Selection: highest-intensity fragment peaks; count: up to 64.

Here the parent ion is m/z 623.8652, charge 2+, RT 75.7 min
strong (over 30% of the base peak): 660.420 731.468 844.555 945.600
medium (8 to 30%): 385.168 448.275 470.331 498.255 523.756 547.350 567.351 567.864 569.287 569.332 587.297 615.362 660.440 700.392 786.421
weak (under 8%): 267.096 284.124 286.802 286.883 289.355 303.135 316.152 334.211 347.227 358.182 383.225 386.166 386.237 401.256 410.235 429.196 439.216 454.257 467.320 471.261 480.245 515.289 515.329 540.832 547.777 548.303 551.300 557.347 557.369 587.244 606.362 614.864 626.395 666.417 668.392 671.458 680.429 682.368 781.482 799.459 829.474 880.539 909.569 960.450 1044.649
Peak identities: 347.227 y3, 448.275 y4, 547.350 y5, 660.420 y6, 731.468 y7, 844.555 y8, 945.600 y9, 1044.649 y10, 587.297 b6, 700.392 b7, 799.459 b8, 557.347 y11-18(2+), 284.124 b3-18, 385.168 b4-18, 498.255 b5-18, 569.287 b6-18, 682.368 b7-18, 614.864 prec-18(2+), 615.362 prec-17(2+)
Likeliest peptide: DSVTLALVTSLK
Conf.: very strong
Formula: C55H99N13O19 | Theoretical neutral mass: 1245.7180 Da | Error: -1.7 ppm | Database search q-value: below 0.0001 | Observed mass: 1245.716 Da | Order not shown by the fragments: D1-S2, S10-K12

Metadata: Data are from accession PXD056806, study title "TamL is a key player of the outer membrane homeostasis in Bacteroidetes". This one is from Flavobacterium johnsoniae. Sample details: medium: CYE medium. Proteins were proteolysed with trypsin. Spectrometer: timsTOF Pro.